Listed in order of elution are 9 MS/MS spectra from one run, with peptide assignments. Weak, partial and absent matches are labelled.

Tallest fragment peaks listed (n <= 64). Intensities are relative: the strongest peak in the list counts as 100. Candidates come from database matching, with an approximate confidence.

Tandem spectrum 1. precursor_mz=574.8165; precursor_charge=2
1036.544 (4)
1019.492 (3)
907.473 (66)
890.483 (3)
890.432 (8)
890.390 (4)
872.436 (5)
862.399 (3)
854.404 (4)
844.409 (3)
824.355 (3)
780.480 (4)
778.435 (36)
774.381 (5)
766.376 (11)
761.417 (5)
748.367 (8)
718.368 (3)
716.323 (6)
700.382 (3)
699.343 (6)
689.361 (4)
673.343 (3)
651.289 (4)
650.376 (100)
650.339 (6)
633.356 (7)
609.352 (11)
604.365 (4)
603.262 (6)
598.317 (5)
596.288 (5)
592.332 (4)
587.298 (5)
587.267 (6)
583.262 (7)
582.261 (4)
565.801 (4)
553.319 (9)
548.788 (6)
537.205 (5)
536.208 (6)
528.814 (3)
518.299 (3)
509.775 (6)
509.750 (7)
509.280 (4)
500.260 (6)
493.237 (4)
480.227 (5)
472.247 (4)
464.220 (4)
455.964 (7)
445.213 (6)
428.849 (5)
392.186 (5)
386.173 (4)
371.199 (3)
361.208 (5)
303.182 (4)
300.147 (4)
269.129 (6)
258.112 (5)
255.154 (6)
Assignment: LQEQPHIQR (confidence 0.98)
Peak annotations:
  303.182 y2
  553.319 y4
  650.376 y5
  778.435 y6
  907.473 y7
  371.199 b3
  633.356 y5-NH3
  761.417 y6-NH3
  890.432 y7-NH3
  509.750 y8-NH3^2
  716.323 b6-NH3
  565.801 parent-H2O^2
  258.112 int. QE

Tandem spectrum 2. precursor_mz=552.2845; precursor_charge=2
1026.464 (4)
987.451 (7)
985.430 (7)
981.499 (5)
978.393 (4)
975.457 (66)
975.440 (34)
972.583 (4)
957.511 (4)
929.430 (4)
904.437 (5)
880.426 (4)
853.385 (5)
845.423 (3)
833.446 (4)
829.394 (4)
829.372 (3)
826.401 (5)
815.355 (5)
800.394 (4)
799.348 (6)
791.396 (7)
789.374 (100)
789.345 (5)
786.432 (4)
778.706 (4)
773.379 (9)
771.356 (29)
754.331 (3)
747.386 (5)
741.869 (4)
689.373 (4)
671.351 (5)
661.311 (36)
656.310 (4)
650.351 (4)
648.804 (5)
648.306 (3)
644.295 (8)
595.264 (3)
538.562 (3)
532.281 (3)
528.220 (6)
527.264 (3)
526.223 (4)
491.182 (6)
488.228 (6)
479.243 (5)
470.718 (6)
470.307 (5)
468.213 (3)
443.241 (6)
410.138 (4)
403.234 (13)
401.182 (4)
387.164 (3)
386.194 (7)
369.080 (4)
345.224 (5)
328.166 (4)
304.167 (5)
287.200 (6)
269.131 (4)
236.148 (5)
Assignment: KWQEEVER (confidence 0.99)
Peak annotations:
  304.167 y2
  403.234 y3
  532.281 y4
  661.311 y5
  789.374 y6
  975.457 y7
  488.228 y7^2
  443.241 b3
  800.394 b6
  929.430 b7
  644.295 y5-NH3
  771.356 y6-H2O

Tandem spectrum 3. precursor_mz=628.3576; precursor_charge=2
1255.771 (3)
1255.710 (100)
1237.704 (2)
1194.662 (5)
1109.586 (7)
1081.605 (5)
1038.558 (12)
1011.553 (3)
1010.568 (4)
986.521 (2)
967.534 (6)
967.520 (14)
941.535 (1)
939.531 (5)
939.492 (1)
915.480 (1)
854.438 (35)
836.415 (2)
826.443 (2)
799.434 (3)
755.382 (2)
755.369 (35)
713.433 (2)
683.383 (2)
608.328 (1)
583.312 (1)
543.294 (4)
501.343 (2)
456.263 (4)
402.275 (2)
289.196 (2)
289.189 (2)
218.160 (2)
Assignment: LRADSPDVLAAK (confidence 0.99)
Peak annotations:
  289.189 y3
  402.275 y4
  501.343 y5
  713.433 y7
  915.480 y9
  986.521 y10
  456.263 b4
  543.294 b5
  755.369 b7
  854.438 b8
  967.520 b9
  1038.558 b10
  1109.586 b11
  836.415 b8-H2O
  826.443 a8
  939.531 a9
  1010.568 a10
  1081.605 a11
  1255.710 parent

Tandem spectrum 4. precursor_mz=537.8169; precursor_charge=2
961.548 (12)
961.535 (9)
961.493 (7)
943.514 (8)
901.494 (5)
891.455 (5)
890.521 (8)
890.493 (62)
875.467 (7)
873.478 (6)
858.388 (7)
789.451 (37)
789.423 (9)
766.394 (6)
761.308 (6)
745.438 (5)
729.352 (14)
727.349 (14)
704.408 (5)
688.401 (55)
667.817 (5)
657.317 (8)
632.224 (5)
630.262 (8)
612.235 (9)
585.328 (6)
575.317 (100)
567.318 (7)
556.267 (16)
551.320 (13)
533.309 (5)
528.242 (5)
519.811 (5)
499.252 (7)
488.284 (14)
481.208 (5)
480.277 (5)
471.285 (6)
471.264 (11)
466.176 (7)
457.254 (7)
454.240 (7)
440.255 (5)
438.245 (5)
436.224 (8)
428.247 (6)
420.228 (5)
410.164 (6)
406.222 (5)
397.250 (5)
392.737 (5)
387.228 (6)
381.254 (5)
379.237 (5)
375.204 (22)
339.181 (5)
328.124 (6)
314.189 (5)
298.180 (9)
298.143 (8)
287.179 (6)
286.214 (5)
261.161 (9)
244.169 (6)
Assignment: LATTLSLNNK (confidence 0.99)
Peak annotations:
  375.204 y3
  488.284 y4
  575.317 y5
  688.401 y6
  789.451 y7
  890.493 y8
  961.535 y9
  387.228 b4
  873.478 y8-NH3

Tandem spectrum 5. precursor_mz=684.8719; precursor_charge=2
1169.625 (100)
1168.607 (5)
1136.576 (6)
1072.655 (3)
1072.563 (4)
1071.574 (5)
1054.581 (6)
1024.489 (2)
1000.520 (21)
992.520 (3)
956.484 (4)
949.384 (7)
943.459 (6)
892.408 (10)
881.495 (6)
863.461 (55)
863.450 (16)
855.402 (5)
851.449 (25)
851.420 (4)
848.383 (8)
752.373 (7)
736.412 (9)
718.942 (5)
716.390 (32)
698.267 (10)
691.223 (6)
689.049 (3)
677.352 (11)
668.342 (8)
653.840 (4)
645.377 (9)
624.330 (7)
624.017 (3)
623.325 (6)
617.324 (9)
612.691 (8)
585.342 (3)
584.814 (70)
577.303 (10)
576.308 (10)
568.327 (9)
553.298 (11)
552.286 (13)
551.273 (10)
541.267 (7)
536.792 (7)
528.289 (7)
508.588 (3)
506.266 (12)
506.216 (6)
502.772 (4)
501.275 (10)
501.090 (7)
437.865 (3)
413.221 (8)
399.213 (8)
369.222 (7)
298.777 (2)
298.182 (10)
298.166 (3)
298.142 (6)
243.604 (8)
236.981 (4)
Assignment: SIPAHFVALDGNK (confidence 0.99)
Peak annotations:
  617.324 y6
  716.390 y7
  863.461 y8
  1000.520 y9
  1168.607 y11
  584.814 y11^2
  506.266 b5
  623.325 int. PAHFVA

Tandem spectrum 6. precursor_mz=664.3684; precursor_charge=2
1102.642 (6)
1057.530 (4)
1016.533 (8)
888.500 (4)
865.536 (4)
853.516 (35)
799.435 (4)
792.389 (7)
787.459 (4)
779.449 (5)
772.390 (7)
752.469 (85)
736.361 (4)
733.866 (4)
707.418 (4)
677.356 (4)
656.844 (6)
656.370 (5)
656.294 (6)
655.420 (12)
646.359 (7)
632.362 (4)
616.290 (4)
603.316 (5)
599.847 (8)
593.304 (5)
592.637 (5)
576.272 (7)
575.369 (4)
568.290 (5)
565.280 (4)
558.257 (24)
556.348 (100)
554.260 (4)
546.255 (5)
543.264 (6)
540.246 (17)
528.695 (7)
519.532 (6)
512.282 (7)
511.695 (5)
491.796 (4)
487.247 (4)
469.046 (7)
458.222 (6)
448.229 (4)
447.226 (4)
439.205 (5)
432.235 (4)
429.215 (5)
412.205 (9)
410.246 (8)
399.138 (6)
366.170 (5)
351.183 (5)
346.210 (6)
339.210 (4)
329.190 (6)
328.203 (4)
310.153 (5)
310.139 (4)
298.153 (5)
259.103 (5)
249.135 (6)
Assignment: EPTFTPVPIQAK (confidence 0.99)
Peak annotations:
  346.210 y3
  556.348 y5
  655.420 y6
  752.469 y7
  853.516 y8
  599.847 y11^2
  576.272 b5
  772.390 b7
  491.796 y9-H2O^2
  310.139 b3-H2O
  558.257 b5-H2O
  447.226 int. PTFT

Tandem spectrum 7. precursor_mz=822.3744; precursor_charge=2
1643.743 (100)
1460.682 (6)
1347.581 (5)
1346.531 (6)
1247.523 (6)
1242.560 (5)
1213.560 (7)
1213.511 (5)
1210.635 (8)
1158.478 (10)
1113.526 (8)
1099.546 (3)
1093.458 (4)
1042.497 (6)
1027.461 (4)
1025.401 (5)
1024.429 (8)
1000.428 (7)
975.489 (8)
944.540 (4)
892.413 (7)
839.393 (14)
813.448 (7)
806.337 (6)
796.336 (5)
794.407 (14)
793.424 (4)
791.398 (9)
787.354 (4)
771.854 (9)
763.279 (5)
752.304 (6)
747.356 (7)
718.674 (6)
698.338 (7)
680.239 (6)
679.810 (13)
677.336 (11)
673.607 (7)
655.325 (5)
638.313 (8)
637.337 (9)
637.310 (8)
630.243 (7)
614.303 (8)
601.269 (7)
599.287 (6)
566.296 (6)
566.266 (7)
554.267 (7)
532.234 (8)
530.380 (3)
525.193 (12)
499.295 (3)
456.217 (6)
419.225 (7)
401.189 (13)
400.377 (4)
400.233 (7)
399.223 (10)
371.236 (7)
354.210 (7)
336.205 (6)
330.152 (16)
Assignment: SPLTSMGMSDAFSQGK (confidence 0.90)
Peak annotations:
  419.225 y4
  566.296 y5
  637.337 y6
  839.393 y8
  1027.461 y10
  1158.478 y11
  399.223 b4
  599.287 b6-H2O
  787.354 b8-H2O
  1643.743 parent

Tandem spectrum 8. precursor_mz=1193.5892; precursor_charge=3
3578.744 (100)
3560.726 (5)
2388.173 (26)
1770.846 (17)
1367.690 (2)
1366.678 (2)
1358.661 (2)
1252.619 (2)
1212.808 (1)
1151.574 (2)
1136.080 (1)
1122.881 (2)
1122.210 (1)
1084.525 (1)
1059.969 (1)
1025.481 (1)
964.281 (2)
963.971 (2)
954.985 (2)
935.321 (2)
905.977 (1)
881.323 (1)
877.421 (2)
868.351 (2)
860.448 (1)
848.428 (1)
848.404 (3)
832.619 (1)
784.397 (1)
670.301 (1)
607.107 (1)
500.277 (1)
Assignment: TLDPENLGQGGVQKEEIPPADISDQVPGTESETK (confidence 0.60) or something else (confidence 0.40)
Peak annotations:
  848.404 y8
  1770.846 y17
  1122.210 y32^3
  670.301 b6
  1025.481 b10
  1151.574 b22^2
  1252.619 b24^2
  877.421 y17-NH3^2
  3578.744 parent

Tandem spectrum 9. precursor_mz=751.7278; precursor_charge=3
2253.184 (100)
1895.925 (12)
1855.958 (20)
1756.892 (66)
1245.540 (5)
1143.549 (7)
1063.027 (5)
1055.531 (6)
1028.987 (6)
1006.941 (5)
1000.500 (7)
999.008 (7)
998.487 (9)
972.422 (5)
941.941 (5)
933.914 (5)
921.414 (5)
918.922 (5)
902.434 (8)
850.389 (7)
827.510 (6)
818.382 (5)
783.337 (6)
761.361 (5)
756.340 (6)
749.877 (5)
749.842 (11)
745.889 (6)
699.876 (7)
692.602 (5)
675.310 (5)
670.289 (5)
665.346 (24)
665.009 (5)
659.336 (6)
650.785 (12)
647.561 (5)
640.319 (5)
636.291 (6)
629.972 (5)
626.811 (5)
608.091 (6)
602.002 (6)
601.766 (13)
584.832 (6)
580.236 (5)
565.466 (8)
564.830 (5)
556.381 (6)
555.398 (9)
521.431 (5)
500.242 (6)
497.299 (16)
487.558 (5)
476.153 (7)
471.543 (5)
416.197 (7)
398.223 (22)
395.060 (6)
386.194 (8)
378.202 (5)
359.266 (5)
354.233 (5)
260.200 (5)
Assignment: FLHVPDTFEGHFDGVPVVLK (confidence 0.90)
Peak annotations:
  260.200 y2
  359.266 y3
  1756.892 y16
  1855.958 y17
  665.009 y18^3
  398.223 b3
  1143.549 b10
  2253.184 parent

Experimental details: The peptides come from proteins digested with trypsin.